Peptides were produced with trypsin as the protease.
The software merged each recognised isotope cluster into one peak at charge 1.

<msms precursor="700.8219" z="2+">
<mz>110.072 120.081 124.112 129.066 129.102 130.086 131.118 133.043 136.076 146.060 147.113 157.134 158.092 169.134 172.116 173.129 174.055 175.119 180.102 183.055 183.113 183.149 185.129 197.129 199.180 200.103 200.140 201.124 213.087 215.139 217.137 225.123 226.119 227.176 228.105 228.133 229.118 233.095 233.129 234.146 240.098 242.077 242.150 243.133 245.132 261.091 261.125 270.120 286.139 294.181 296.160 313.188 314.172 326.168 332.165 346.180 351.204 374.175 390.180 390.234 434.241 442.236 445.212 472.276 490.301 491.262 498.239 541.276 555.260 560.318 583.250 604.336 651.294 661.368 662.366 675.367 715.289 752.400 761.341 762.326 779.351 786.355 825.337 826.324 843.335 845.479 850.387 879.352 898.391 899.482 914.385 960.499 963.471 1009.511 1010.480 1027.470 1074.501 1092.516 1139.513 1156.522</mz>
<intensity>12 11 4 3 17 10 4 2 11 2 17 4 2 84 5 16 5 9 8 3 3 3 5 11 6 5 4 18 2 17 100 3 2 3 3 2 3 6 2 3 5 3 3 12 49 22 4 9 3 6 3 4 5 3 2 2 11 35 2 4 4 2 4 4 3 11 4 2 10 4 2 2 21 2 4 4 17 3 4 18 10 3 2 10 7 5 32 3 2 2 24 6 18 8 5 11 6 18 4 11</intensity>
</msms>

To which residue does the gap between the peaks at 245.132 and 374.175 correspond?
The match is glutamate (E): gap 129.043, residue mass 129.043.

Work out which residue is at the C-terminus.
K, lysine.

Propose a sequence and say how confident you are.
LMELAQC[Carbamidomethyl]GM[Oxidation]GFK
Match confidence: near certain

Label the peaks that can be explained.
217.137 -> a2, 245.132 -> b2, 374.175 -> b3, 850.387 -> y8-CH4SO, 914.385 -> y8, 651.294 -> y6-CH4SO, 963.471 -> y9-CH4SO, 1092.516 -> y10-CH4SO, 147.113 -> y1, 715.289 -> y6, 129.102 -> y1-H2O, 1027.470 -> y9, 351.204 -> y3, 491.262 -> y5-CH4SO, 120.081 -> imm F, 1156.522 -> y10, 130.086 -> y1-NH3, 826.324 -> y7-NH3, 555.260 -> y5, 779.351 -> y7-CH4SO, 294.181 -> y2, 314.172 -> internal-ELA, 434.241 -> y4-CH4SO, 445.212 -> internal-MELA, 498.239 -> y4, 313.188 -> internal-LAQ, 296.160 -> internal-ELA-H2O, 133.043 -> imm C(cam), 346.180 -> a3